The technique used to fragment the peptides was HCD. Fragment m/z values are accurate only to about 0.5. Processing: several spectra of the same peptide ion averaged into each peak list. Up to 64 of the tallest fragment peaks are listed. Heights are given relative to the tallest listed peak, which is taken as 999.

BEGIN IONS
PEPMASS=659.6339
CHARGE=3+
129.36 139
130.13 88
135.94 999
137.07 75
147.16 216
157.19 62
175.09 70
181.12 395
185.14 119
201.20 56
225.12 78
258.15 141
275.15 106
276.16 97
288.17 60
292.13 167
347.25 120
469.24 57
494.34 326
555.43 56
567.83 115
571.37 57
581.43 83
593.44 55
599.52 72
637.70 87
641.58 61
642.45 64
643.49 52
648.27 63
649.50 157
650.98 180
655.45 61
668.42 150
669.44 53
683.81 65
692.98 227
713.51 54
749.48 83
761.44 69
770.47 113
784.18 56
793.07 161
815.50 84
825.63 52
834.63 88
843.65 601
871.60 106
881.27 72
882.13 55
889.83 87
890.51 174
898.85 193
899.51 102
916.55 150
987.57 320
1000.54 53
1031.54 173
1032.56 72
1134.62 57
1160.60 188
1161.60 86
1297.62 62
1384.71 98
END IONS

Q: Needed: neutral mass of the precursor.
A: Taking the proton mass 1.00728 off the m/z and then multiplying by 3 gives 1975.880 Da.

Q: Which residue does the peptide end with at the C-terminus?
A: K = lysine.

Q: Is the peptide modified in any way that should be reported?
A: The answer is no.

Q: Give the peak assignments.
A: {"147.16": "y1 +K", "347.25": "y3 +AE", "494.34": "y4 +F", "581.43": "y5 +S", "668.42": "y6 +S", "815.50": "y7 +F", "916.55": "y8 +T", "1031.54": "y9 +D", "1160.60": "y10 +E", "1297.62": "y11 +H", "649.50": "y11(2+)", "1384.71": "y12 +S", "692.98": "y12(2+)", "749.48": "y13(2+) +I", "793.07": "y14(2+) +S", "843.65": "y15(2+) +T", "292.13": "b2 +YQ", "593.44": "b5 +TSI", "655.45": "b11(2+)", "258.15": "y2-18", "899.51": "y8-17", "834.63": "y15-18(2+)", "275.15": "b2-17", "669.44": "y6 iso1", "1032.56": "y9 iso1", "1161.60": "y10 iso1"}

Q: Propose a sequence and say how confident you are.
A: {"YQTSISHEDTFSSFAEK": "99%"}